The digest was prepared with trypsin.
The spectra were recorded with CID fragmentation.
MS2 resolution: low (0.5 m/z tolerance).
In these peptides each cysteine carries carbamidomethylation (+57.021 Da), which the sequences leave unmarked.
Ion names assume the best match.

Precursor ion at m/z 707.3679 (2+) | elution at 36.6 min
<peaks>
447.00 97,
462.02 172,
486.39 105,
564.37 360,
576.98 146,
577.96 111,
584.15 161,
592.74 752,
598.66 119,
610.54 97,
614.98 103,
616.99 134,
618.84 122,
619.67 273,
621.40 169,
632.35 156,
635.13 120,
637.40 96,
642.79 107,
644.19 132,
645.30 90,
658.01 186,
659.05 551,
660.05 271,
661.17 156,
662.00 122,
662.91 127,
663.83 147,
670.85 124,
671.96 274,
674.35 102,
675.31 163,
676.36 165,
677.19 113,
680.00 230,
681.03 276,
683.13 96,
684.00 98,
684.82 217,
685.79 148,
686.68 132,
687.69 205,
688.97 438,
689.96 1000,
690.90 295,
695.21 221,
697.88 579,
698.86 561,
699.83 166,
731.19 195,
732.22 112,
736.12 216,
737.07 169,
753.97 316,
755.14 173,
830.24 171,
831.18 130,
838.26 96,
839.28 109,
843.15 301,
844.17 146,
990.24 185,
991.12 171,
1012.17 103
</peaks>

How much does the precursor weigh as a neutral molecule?
1412.721 Da. Working: subtract the proton mass 1.00728 from the m/z, then multiply by 2.

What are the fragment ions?
mz,ion
564.37,y10 2+
584.15,b5
697.88,p-H2O 2+

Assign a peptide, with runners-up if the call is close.
#1 SAQHCVSALLTAR: secure